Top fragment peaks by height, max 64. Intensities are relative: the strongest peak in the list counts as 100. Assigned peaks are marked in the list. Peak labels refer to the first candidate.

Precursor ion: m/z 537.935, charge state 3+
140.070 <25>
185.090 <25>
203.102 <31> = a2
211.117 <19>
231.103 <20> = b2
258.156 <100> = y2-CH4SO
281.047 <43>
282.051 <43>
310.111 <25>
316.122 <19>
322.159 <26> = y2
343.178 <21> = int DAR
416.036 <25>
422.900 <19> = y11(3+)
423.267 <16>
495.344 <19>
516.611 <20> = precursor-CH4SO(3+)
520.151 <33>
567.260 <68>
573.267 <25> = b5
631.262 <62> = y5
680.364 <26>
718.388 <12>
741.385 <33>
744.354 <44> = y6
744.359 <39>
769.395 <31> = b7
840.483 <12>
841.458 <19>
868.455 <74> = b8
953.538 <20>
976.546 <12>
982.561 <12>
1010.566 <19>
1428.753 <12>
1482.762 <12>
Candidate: TEDARPVVIGHDM[Oxidation]R
Confidence in the match: 90%
Mods: oxidation on M13
Molecular formula: C66H110N22O23S
Theoretical neutral mass: 1610.7835 Da
Share of listed intensity explained: 45%
Bond coverage: 7 of 13
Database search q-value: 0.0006

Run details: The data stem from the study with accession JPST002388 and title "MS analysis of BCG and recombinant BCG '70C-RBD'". Digest: trypsin. Spectra from TripleTOF 5600.